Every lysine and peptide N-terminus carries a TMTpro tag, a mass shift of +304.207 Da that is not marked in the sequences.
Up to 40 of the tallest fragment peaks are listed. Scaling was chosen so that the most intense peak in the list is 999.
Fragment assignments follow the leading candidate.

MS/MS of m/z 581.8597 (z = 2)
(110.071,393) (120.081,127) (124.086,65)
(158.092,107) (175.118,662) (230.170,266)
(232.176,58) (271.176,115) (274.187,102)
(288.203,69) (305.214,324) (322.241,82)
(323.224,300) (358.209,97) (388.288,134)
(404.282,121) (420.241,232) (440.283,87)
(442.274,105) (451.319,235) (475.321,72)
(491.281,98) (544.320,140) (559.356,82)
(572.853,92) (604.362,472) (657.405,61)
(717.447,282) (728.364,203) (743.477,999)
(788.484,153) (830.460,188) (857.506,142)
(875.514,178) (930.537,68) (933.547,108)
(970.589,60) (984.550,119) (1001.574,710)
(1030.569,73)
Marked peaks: y1 +R at 175.118, y2 +L at 288.203, y5 +IAS at 559.356, y7 +AL at 743.477, b1 +D at 420.241, b2 +A at 491.281, b3 +L at 604.362, b4 +I at 717.447, b5 +A at 788.484, b6 +S at 875.514, y1-NH3 at 158.092, y2-NH3 at 271.176, y3-NH3 at 358.209, b6-H2O at 857.506, b7-H2O at 970.589, precursor-H2O++ at 572.853, tag ion at 305.214
Match: DALIASLR [99%]
Mods: only the fixed ones | Chemical formula: C45[13C]7H92N12[15N]2O15 | Calculated mass: 1161.7042 Da | Matched intensity: 52% | Backbone bonds with an ion: 7 of 7 | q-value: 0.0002 | From protein: TNFAIP3-interacting protein 2 (Tnip2, Q99JG7) | Location: 43-50 | Taxon: Mus musculus | Neutral mass: 1161.705 Da

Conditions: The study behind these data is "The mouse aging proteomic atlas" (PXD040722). Sample organism: Mus musculus. The sample: strain: C57BL/6J; genotype: wild type; mixed in run: ages 6, 15, 24 and 30 months. Digestion of the proteins employed trypsin. MS/MS acquired on Orbitrap Fusion Lumos.